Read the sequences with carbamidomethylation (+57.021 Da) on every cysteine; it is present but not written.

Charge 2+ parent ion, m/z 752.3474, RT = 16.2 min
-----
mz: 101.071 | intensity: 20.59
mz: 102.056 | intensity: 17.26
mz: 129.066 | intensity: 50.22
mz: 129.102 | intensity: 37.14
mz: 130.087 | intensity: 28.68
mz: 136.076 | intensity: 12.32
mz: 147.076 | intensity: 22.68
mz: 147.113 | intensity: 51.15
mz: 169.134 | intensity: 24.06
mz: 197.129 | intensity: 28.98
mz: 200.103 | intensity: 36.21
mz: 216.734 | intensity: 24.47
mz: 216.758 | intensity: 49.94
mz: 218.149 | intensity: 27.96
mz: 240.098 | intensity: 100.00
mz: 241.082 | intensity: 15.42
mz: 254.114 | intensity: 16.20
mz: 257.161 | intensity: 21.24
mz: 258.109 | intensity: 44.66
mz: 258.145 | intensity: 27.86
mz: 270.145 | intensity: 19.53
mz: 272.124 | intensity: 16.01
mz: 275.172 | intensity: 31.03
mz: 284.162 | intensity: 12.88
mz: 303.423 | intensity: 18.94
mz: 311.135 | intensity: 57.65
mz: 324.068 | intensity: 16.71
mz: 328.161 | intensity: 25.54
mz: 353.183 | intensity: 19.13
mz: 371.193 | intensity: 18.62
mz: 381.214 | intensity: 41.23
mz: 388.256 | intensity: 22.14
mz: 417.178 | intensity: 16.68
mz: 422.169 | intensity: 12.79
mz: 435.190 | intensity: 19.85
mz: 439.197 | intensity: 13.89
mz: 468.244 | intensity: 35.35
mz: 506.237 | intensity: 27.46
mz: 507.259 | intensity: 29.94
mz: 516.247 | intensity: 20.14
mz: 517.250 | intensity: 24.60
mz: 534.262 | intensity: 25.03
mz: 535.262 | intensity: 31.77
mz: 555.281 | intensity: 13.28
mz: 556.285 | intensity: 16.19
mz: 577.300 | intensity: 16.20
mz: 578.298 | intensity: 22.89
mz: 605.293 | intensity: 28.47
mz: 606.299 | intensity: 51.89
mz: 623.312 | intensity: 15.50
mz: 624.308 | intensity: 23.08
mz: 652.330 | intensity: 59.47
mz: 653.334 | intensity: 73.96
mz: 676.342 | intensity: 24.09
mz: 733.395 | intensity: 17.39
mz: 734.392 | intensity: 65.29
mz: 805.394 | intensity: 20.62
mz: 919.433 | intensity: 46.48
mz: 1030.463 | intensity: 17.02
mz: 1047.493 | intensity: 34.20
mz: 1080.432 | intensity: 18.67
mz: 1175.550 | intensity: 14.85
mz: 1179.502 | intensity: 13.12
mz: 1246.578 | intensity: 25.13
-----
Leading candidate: EQAQQNECQIQK (very strong, 99%)
Elemental formula: C59H98N20O24S; Error: +1.3 ppm; Intensity explained: 38%; Bonds covered: 9 of 11; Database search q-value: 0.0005; Measured neutral mass: 1502.680 Da; Order taken from the database: E1-Q2, C8-Q9
Matched peaks: {"147.113": "y1", "275.172": "y2", "388.256": "y3", "676.342": "y5", "805.394": "y6", "919.433": "y7", "1047.493": "y8", "1175.550": "y9", "1246.578": "y10", "258.109": "b2", "129.102": "y1-H2O", "130.087": "y1-NH3", "257.161": "y2-H2O", "258.145": "y2-NH3", "1030.463": "y8-NH3", "240.098": "b2-H2O", "241.082": "b2-NH3", "311.135": "b3-H2O", "439.197": "b4-H2O", "102.056": "a1", "328.161": "internal-QAQ", "101.071": "imm. Q"}

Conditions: Digestion enzyme: trypsin. Fragmented by HCD.